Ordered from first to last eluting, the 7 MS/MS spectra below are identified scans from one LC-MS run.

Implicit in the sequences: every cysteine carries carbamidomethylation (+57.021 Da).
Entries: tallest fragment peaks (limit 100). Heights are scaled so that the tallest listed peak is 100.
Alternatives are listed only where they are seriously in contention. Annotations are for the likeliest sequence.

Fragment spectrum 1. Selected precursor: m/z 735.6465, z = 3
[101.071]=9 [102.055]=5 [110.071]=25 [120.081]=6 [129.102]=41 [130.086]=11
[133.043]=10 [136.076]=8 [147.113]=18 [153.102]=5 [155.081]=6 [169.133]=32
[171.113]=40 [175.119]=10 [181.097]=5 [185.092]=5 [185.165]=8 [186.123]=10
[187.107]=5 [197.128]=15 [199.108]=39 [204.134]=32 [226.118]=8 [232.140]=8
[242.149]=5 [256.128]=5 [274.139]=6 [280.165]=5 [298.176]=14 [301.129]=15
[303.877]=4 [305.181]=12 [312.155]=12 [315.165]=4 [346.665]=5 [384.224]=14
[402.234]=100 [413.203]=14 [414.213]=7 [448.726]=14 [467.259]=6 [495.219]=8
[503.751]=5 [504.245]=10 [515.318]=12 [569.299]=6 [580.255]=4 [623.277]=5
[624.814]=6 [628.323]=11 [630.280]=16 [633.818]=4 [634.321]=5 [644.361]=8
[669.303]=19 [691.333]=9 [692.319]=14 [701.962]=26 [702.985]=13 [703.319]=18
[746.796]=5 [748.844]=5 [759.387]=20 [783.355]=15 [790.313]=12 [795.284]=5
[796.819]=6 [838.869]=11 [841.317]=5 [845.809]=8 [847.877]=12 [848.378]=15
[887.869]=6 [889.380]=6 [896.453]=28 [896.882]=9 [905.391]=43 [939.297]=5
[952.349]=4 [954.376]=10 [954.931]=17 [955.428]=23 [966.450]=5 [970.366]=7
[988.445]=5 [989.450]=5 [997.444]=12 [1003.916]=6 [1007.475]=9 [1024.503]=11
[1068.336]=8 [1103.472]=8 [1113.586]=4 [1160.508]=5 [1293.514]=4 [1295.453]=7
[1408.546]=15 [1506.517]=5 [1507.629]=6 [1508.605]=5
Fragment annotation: 147.113 (y(1)); 204.134 (y(2)); 305.181 (y(3)); 402.234 (y(4)); 515.318 (y(5)); 644.361 (y(6)); 759.387 (y(7)); 896.453 (y(8)); 448.726 (y(8)^2); 1024.503 (y(9)); 569.299 (y(10)^2); 633.818 (y(11)^2); 691.333 (y(12)^2); 748.844 (y(13)^2); 954.376 (y(16)^2); 1003.916 (y(17)^2); 701.962 (y(18)^3); 199.108 (b(2)); 298.176 (b(3)); 413.203 (b(4)); 939.297 (b(8)); 1068.336 (b(9)); 845.809 (b(14)^2); 129.102 (y(1)-18); 130.086 (y(1)-17); 186.123 (y(2)-18); 187.107 (y(2)-17); 384.224 (y(4)-18); 1007.475 (y(9)-17); 503.751 (y(9)-18^2); 504.245 (y(9)-17^2); 624.814 (y(11)-18^2); 783.355 (y(14)-98^2); 847.877 (y(15)-98^2); 887.869 (y(15)-18^2); 905.391 (y(16)-98^2); 954.931 (y(17)-98^2); 181.097 (b(2)-18); 280.165 (b(3)-18); 841.317 (b(8)-98); 970.366 (b(9)-98); 796.819 (b(14)-98^2); 171.113 (a(2)); 702.985 (parent-98^3); 169.133 (int. PV-28); 197.128 (int. PV); 242.149 (int. IQ); 256.128 (int. PTG); 312.155 (int. PVD); 495.219 (int. HDEI); 101.071 (immonium Q); 102.055 (immonium E); 110.071 (immonium H); 634.321 (y(11)^2 isotope); 703.319 (parent-98^3 isotope); 848.378 (y(15)-98^2 isotope); 955.428 (y(17)-98^2 isotope)
Proposed peptide: TPVDES[Phospho]DDEIQHDEIPTGK
Estimated probability: 0.98
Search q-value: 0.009
Organism: Homo sapiens
Neutral mass: 2203.918 Da
Order not fixed by the main ion series: E5-S6

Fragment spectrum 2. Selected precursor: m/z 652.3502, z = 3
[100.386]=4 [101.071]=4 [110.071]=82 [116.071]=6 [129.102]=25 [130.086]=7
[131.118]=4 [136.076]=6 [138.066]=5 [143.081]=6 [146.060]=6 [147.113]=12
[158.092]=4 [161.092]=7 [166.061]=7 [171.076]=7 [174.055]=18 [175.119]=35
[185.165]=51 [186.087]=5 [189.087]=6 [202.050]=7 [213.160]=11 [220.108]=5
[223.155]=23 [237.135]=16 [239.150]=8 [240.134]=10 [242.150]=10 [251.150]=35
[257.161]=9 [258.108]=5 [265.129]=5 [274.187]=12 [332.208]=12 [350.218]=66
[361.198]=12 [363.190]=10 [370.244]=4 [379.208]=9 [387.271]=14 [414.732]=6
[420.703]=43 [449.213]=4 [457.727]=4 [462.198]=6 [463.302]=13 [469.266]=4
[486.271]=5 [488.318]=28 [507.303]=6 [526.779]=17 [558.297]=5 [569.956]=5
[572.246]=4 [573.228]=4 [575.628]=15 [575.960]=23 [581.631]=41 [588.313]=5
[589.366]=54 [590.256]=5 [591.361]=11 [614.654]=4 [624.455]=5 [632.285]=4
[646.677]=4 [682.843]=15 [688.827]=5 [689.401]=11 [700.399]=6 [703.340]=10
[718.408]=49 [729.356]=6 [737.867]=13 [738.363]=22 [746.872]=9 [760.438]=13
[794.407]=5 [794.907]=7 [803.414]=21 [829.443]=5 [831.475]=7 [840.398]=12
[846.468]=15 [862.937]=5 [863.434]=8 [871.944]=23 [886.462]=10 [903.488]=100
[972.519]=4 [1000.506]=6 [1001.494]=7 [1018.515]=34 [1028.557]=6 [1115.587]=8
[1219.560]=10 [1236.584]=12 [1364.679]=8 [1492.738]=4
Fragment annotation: 175.119 (y(1)); 274.187 (y(2)); 387.271 (y(3)); 488.318 (y(4)); 589.366 (y(5)); 718.408 (y(6)); 846.468 (y(7)); 903.488 (y(8)); 1018.515 (y(9)); 1236.584 (y(10)); 1364.679 (y(11)); 682.843 (y(11)^2); 1492.738 (y(12)); 746.872 (y(12)^2); 803.414 (y(13)^2); 871.944 (y(14)^2); 581.631 (y(14)^3); 614.654 (y(15)^3); 213.160 (b(2)); 350.218 (b(3)); 463.302 (b(4)); 591.361 (b(5)); 469.266 (b(7)^2); 526.779 (b(8)^2); 158.092 (y(1)-17); 257.161 (y(2)-17); 370.244 (y(3)-17); 700.399 (y(6)-18); 829.443 (y(7)-17); 414.732 (y(7)-18^2); 886.462 (y(8)-17); 1000.506 (y(9)-18); 1001.494 (y(9)-17); 1219.560 (y(10)-17); 737.867 (y(12)-18^2); 738.363 (y(12)-17^2); 794.407 (y(13)-18^2); 794.907 (y(13)-17^2); 862.937 (y(14)-18^2); 863.434 (y(14)-17^2); 332.208 (b(3)-18); 185.165 (a(2)); 646.677 (parent-17^3); 186.087 (int. GQ); 223.155 (int. HL-28); 237.135 (int. VH); 242.150 (int. LQ); 251.150 (int. HL); 258.108 (int. QE); 379.208 (int. HLQ); 462.198 (int. KW[Dioxidation]D); 507.303 (int. HLQK); 588.313 (int. LQKW[Dioxidation]); 590.256 (int. QKW[Dioxidation]D); 101.071 (immonium Q); 110.071 (immonium H)
Proposed peptide: LVHLQKW[Dioxidation]DGQETTLVR
Estimated probability: 0.90
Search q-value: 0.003
Organism: Homo sapiens
Neutral mass: 1954.029 Da
Order not fixed by the main ion series: none

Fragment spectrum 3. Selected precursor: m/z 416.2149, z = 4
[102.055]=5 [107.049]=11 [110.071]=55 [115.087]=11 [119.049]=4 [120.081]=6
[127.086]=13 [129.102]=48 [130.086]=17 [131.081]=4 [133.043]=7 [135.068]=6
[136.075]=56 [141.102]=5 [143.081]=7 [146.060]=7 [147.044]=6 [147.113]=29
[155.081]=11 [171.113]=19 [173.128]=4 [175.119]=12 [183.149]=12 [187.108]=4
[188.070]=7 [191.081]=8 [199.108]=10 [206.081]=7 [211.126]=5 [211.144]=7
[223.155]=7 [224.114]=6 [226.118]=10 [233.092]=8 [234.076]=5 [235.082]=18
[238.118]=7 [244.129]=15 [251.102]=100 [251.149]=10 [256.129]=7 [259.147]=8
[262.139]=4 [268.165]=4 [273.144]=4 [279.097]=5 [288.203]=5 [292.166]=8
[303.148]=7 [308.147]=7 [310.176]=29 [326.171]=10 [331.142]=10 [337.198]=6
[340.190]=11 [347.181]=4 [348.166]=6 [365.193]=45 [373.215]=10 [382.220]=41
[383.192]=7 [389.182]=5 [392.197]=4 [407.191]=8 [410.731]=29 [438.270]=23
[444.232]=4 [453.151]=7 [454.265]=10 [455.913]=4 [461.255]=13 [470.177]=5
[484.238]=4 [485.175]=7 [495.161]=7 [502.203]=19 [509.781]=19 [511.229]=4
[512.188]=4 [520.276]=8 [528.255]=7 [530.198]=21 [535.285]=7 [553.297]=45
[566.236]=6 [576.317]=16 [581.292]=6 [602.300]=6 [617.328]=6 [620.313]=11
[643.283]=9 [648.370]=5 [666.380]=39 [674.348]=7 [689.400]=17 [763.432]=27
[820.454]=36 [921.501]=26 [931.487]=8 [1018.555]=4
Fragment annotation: 147.113 (y(1)); 310.176 (y(2)); 438.270 (y(3)); 553.297 (y(4)); 666.380 (y(5)); 763.432 (y(6)); 382.220 (y(6)^2); 820.454 (y(7)); 410.731 (y(7)^2); 921.501 (y(8)); 461.255 (y(8)^2); 1018.555 (y(9)); 509.781 (y(9)^2); 340.190 (y(9)^3); 279.097 (b(2)); 530.198 (b(4)); 643.283 (b(5)); 129.102 (y(1)-18); 130.086 (y(1)-17); 292.166 (y(2)-18); 211.126 (y(3)-17^2); 535.285 (y(4)-18); 648.370 (y(5)-18); 373.215 (y(6)-18^2); 512.188 (b(4)-18); 251.102 (a(2)); 502.203 (a(4)); 127.086 (int. GP-28); 155.081 (int. GP); 171.113 (int. PT-28); 183.149 (int. LP-28); 199.108 (int. PT); 211.144 (int. LP); 223.155 (int. HL-28); 238.118 (int. PTG-18); 244.129 (int. DK); 251.149 (int. HL); 256.129 (int. PTG); 268.165 (int. GPL); 326.171 (int. PLD); 365.193 (int. NHL); 383.192 (int. GPLD); 407.191 (int. DKY); 454.265 (int. PLDK); 520.276 (int. LDKY); 528.255 (int. YNHL); 581.292 (int. PTGPLD); 617.328 (int. PLDKY); 110.071 (immonium H); 136.075 (immonium Y)
Proposed peptide: DYNHLPTGPLDKYK at M+1
Estimated probability: 0.99
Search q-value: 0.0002
Organism: Homo sapiens
Neutral mass: 1660.830 Da (M+1 peak)
Order not fixed by the main ion series: D1-Y2, N3-H4

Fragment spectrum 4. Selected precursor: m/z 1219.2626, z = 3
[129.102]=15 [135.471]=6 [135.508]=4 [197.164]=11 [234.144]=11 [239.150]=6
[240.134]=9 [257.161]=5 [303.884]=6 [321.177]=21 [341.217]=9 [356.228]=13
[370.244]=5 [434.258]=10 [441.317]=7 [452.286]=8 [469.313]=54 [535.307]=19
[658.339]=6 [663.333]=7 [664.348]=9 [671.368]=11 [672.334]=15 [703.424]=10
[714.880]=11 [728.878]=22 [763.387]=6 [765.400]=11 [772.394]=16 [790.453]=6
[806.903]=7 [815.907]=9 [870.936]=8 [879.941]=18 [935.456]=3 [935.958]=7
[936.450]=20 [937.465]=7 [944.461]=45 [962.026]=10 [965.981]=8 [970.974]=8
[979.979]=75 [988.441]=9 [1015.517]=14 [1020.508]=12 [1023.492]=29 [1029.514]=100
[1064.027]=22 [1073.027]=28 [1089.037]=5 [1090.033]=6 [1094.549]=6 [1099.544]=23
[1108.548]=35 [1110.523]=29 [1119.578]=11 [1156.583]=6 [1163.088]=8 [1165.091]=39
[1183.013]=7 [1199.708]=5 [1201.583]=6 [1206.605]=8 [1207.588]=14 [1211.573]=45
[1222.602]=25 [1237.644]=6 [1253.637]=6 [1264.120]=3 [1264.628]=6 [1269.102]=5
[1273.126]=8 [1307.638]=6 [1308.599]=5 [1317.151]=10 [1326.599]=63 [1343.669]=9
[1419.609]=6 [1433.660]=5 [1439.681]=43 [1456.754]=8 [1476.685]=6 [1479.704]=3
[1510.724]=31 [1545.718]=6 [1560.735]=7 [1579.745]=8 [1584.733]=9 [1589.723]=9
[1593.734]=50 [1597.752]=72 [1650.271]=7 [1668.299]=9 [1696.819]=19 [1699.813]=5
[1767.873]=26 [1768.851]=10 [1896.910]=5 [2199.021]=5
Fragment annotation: 234.144 (y(2)); 321.177 (y(3)); 434.258 (y(4)); 535.307 (y(5)); 664.348 (y(6)); 765.400 (y(7)); 1023.492 (y(10)); 1110.523 (y(11)); 1211.573 (y(12)); 1326.599 (y(13)); 1439.681 (y(14)); 1510.724 (y(15)); 1597.752 (y(16)); 1696.819 (y(17)); 1896.910 (y(19)); 2199.021 (y(22)); 1476.685 (y(29)^2); 1593.734 (y(31)^2); 1650.271 (y(32)^2); 1699.813 (y(33)^2); 257.161 (b(2)); 356.228 (b(3)); 469.313 (b(4)); 703.424 (b(6)); 790.453 (b(7)); 1119.578 (b(10)); 1206.605 (b(11)); 1343.669 (b(12)); 672.334 (b(12)^2); 1456.754 (b(13)); 728.878 (b(13)^2); 772.394 (b(14)^2); 815.907 (b(15)^2); 879.941 (b(16)^2); 944.461 (b(17)^2); 979.979 (b(18)^2); 1029.514 (b(19)^2); 1073.027 (b(20)^2); 1108.548 (b(21)^2); 1165.091 (b(22)^2); 1222.602 (b(23)^2); 1273.126 (b(24)^2); 1560.735 (b(30)^2); 129.102 (y(1)-18); 1308.599 (y(13)-18); 1579.745 (y(16)-18); 1584.733 (y(31)-18^2); 239.150 (b(2)-18); 240.134 (b(2)-17); 452.286 (b(4)-17); 663.333 (b(12)-18^2); 763.387 (b(14)-18^2); 806.903 (b(15)-18^2); 870.936 (b(16)-18^2); 935.456 (b(17)-18^2); 970.974 (b(18)-18^2); 1020.508 (b(19)-18^2); 1064.027 (b(20)-18^2); 1099.544 (b(21)-18^2); 1156.583 (b(22)-17^2); 1264.120 (b(24)-18^2); 1307.638 (b(25)-18^2); 441.317 (a(4)); 341.217 (int. QVL); 935.958 (b(17)-18^2 isotope); 1264.628 (b(24)-18^2 isotope)
Proposed peptide: KQVLPHSAEESHLSSQEAVSALDTSSGNTETLSSK at M+1
Estimated probability: 0.99
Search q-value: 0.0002
Organism: Homo sapiens
Neutral mass: 3654.766 Da (M+1 peak)
Order not fixed by the main ion series: K1-Q2, P5-H6, A8-E10, S26-N28, S34-K35

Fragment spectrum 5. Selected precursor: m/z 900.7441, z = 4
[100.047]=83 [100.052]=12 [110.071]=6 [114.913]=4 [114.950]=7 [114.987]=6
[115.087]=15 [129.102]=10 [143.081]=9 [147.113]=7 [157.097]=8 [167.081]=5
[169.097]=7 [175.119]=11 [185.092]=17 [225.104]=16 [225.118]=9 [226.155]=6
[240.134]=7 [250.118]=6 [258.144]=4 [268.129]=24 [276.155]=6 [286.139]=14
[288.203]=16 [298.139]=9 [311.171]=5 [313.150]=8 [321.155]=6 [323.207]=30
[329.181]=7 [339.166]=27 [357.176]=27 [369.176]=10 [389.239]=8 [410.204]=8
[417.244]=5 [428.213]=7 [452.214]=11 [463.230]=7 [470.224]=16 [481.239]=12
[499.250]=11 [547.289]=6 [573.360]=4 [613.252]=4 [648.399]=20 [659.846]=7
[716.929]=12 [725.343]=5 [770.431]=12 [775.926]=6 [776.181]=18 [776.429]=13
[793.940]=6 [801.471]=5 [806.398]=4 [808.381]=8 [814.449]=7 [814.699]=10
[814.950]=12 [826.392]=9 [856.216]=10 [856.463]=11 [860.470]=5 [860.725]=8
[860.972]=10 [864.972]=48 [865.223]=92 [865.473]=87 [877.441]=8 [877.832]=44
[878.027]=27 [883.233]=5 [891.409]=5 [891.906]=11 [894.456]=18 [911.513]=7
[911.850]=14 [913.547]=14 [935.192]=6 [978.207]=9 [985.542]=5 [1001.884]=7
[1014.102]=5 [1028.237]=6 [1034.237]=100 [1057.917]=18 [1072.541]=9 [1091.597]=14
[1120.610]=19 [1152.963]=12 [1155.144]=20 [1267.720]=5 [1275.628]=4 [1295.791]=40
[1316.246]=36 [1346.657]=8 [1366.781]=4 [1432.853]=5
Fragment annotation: 147.113 (y(1)); 276.155 (y(2)); 389.239 (y(3)); 573.360 (y(5)); 801.471 (y(7)); 1295.791 (y(12)); 648.399 (y(12)^2); 1432.853 (y(13)); 716.929 (y(13)^2); 878.027 (y(16)^2); 913.547 (y(17)^2); 1155.144 (y(22)^2); 770.431 (y(22)^3); 1267.720 (y(24)^2); 1316.246 (y(25)^2); 877.832 (y(25)^3); 911.513 (y(26)^3); 935.192 (y(27)^3); 978.207 (y(28)^3); 1001.884 (y(29)^3); 1034.237 (y(30)^3); 1057.917 (y(31)^3); 1091.597 (y(32)^3); 1120.610 (y(33)^3); 1152.963 (y(34)^3); 864.972 (y(34)^4); 143.081 (b(2)); 240.134 (b(3)); 428.213 (b(5)); 499.250 (b(6)); 129.102 (y(1)-18); 258.144 (y(2)-18); 410.204 (b(5)-18); 481.239 (b(6)-18); 115.087 (a(2)); 268.129 (int. PST-18); 286.139 (int. PST); 298.139 (int. PAE); 323.207 (int. PPK); 357.176 (int. APST); 369.176 (int. APAE); 470.224 (int. PAEAT); 110.071 (immonium H); 865.223 (y(34)^4 isotope); 865.473 (y(34)^4 2nd isotope); 911.850 (y(26)^3 isotope)
Proposed peptide: AAPSTAPAEATPPKPGEAEAPPKHPGVLKVEAILEK at M+1
Estimated probability: 0.99
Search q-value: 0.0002
Organism: Homo sapiens
Neutral mass: 3598.947 Da (M+1 peak)
Order not fixed by the main ion series: P13-K14, P15-E19, P21-K23, P25-K29, V30-E31, A32-I33

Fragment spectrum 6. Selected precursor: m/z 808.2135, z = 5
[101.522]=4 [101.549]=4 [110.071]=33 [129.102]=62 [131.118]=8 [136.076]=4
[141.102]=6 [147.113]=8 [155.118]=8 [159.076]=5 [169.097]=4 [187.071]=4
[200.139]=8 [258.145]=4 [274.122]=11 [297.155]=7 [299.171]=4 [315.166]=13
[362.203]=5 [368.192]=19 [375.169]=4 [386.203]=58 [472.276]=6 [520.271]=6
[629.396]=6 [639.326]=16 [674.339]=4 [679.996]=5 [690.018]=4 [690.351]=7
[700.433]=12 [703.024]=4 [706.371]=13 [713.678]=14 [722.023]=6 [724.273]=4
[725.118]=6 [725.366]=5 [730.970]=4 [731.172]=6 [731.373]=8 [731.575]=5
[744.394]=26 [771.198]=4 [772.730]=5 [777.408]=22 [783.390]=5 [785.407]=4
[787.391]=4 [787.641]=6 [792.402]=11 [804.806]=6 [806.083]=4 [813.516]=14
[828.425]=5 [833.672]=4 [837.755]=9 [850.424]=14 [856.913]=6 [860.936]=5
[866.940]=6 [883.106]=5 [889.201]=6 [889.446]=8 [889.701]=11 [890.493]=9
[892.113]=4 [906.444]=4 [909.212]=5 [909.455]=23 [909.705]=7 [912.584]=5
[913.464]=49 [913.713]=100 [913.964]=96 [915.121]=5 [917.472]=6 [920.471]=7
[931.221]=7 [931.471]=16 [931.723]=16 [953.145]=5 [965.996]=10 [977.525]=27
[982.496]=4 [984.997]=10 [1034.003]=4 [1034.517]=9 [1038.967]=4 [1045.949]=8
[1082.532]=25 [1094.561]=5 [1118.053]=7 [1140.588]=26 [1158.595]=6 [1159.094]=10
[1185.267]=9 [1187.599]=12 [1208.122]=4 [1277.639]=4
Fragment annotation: 147.113 (y(1)); 362.203 (y(3)); 520.271 (y(5)); 706.371 (y(7)); 777.408 (y(8)); 890.493 (y(9)); 977.525 (y(10)); 1140.588 (y(11)); 1277.639 (y(12)); 639.326 (y(12)^2); 744.394 (y(14)^2); 909.455 (y(17)^2); 965.996 (y(18)^2); 1034.517 (y(19)^2); 690.018 (y(19)^3); 1185.267 (y(32)^3); 187.071 (b(2)); 315.166 (b(3)); 386.203 (b(4)); 866.940 (b(16)^2); 984.997 (b(18)^2); 850.424 (b(23)^3); 920.471 (b(25)^3); 129.102 (y(1)-18); 258.145 (y(2)-17); 297.155 (b(3)-18); 368.192 (b(4)-18); 159.076 (a(2)); 375.169 (int. CLT); 110.071 (immonium H); 136.076 (immonium Y); 690.351 (y(19)^3 isotope)
Proposed peptide: DAKAPPGCLTPERIPEVHHISQDPLHYSIASVSASQK at M+1
Estimated probability: 0.99
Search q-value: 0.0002
Organism: Homo sapiens
Neutral mass: 4036.031 Da (M+1 peak)
Order not fixed by the main ion series: D1-A2, P6-E16, V17-H18, S21-D23, P24-L25, S31-V32, S33-A34, S35-Q36

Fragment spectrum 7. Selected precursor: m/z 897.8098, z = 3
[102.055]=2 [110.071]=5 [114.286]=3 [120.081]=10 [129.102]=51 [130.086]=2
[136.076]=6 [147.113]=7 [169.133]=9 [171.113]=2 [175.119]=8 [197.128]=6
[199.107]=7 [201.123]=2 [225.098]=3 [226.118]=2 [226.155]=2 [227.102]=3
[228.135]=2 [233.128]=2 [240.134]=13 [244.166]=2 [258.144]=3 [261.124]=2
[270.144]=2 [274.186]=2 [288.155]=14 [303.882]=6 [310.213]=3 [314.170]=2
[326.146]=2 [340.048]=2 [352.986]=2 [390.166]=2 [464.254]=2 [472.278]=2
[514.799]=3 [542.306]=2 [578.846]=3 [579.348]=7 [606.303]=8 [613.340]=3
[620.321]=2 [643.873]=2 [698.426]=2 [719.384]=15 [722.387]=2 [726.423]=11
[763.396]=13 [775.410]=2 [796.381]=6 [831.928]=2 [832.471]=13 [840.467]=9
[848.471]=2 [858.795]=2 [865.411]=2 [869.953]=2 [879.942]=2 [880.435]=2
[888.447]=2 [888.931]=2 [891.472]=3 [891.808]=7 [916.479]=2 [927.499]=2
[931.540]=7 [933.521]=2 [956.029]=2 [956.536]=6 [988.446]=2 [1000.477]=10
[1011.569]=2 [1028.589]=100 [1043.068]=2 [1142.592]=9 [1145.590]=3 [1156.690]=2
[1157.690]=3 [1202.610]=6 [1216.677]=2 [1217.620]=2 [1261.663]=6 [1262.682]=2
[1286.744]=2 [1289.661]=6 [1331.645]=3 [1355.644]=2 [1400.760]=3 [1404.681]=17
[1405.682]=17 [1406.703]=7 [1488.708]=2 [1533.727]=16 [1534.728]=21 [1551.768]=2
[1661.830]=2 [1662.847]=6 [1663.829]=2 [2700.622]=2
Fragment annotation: 175.119 (y(1)); 606.303 (y(5)); 719.384 (y(6)); 832.471 (y(7)); 931.540 (y(8)); 1028.589 (y(9)); 514.799 (y(9)^2); 1156.690 (y(10)); 578.846 (y(10)^2); 1400.760 (y(12)); 1217.620 (y(22)^2); 542.306 (b(5)); 613.340 (b(6)); 726.423 (b(7)); 840.467 (b(8)); 927.499 (b(9)); 464.254 (b(9)^2); 1142.592 (b(11)); 1289.661 (b(12)); 1404.681 (b(13)); 1533.727 (b(14)); 1661.830 (b(15)); 879.942 (b(16)^2); 1011.569 (y(9)-17); 916.479 (y(16)-18^2); 120.081 (b(2)-17^2); 698.426 (a(7)); 1261.663 (a(12)); 891.472 (parent-17^3); 169.133 (int. PV-28); 197.128 (int. PV); 226.155 (int. KP); 228.135 (int. LN); 240.134 (int. EK-18); 258.144 (int. EK); 310.213 (int. PVI); 102.055 (immonium E); 579.348 (y(10)^2 isotope); 891.808 (parent-17^3 isotope); 1157.690 (y(10) isotope); 1405.682 (b(13) isotope); 1534.728 (b(14) isotope); 1662.847 (b(15) isotope)
Proposed peptide: VRTANALNSTNFDEKPVIIASCLR at M+2
Estimated probability: 0.99
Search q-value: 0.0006
Organism: Homo sapiens
Neutral mass: 2690.408 Da (M+2 peak)
Order not fixed by the main ion series: V1-R2, T3-N5, T10-N11, A20-L23

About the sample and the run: This one is from Homo sapiens. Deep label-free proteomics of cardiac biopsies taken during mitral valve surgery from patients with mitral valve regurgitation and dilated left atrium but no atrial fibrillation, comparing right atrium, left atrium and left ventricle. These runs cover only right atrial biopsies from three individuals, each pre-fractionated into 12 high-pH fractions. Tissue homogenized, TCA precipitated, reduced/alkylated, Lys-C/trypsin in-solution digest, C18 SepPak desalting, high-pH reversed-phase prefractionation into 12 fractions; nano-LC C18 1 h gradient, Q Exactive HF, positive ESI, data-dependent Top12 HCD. Protease for the digest: trypsin. Fragmentation = HCD.